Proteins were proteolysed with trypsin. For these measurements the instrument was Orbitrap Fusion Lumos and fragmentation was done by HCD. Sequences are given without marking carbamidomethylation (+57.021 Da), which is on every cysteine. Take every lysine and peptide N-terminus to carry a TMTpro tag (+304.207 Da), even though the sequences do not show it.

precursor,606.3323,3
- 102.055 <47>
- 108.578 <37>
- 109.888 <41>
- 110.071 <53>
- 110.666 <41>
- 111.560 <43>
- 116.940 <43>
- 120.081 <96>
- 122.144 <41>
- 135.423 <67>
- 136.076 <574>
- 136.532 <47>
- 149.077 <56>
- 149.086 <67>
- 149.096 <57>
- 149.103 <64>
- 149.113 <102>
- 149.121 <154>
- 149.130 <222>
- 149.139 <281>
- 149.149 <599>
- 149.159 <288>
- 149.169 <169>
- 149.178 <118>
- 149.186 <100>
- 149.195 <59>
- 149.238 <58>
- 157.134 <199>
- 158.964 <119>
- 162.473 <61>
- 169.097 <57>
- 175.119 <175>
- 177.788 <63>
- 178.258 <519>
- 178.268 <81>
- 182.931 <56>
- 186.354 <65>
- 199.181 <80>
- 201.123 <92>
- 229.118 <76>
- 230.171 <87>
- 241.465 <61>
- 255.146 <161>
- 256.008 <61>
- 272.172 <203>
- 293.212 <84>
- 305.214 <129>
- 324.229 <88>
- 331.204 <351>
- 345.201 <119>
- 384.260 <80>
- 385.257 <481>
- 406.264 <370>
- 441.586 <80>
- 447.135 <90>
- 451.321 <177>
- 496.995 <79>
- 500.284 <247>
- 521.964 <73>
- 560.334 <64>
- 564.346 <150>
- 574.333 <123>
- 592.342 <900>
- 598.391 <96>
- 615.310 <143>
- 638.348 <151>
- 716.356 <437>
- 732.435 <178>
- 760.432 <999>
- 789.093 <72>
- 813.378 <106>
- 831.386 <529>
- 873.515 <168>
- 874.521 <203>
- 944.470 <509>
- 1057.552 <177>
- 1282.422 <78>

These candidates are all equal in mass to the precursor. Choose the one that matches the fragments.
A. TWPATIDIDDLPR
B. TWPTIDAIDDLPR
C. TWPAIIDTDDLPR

The peptide is TWPAIIDTDDLPR (C).

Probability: 99%
Peak labels:
m/z 760.432: b4
m/z 592.342: b2
m/z 831.386: y7
m/z 944.470: y8
m/z 385.257: y3
m/z 716.356: y6
m/z 406.264: b1
m/z 500.284: y4
m/z 272.172: y2
m/z 732.435: a4
m/z 1057.552: y9
m/z 175.119: y1
m/z 873.515: b5
m/z 255.146: y2-NH3
m/z 564.346: a2
m/z 615.310: y5
m/z 305.214: whole tag
m/z 574.333: b2-H2O
m/z 813.378: y7-H2O
m/z 201.123: int ID-CO
m/z 447.135: int DTDD
m/z 229.118: int ID
m/z 169.097: int PA